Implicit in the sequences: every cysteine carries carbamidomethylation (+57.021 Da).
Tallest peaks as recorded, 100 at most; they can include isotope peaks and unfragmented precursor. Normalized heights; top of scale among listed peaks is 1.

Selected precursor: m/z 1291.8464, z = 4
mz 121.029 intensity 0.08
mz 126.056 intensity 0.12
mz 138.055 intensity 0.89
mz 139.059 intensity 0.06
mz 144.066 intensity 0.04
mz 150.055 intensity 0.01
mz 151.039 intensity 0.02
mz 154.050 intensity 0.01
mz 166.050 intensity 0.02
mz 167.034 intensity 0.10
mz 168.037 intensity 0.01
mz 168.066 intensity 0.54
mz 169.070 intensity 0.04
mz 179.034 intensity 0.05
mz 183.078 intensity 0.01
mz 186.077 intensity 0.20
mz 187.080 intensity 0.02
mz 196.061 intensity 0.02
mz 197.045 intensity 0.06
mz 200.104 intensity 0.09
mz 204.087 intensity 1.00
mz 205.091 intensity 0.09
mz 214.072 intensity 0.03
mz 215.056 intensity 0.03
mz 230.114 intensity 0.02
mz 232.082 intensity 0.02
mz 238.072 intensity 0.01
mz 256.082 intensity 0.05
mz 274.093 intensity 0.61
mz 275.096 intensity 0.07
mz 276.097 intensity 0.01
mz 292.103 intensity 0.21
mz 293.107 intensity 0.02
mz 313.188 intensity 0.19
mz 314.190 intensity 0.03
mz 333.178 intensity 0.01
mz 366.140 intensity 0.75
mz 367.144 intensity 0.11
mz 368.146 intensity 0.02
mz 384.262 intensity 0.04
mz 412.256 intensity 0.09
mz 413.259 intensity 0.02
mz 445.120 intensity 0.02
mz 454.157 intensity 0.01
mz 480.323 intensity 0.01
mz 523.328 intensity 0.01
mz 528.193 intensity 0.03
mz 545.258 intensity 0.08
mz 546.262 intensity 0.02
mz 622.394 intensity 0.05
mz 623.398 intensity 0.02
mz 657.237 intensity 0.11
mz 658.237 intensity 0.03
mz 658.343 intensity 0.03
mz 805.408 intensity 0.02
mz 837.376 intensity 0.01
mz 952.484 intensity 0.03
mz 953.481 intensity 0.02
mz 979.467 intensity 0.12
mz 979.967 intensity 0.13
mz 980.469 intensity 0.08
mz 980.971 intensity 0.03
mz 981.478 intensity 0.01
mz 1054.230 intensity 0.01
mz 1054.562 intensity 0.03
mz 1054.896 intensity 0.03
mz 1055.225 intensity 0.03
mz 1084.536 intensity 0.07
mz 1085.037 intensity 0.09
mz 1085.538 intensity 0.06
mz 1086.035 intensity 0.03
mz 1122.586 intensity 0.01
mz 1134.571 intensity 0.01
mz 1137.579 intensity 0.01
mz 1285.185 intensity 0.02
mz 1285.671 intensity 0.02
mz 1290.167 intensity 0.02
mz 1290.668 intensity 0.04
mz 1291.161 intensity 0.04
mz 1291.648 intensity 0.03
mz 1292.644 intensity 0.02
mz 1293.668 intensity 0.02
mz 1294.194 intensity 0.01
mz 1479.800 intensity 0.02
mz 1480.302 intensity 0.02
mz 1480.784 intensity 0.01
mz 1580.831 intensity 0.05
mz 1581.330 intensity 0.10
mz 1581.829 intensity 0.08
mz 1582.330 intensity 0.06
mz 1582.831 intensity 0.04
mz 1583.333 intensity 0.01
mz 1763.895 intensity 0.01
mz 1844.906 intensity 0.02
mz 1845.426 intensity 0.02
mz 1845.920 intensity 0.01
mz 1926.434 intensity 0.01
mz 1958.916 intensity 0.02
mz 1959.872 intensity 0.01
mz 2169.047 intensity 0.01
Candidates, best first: no peptide assigned
Precursor neutral mass: 5163.356 Da

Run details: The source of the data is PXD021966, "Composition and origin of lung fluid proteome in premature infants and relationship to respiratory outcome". Taxonomy: Homo sapiens. Conditions of this sample: material: blood plasma; clinical group: intubated premature infant with lung injury. Proteolysis: trypsin. Fragment spectra were generated by HCD and measured on Q Exactive.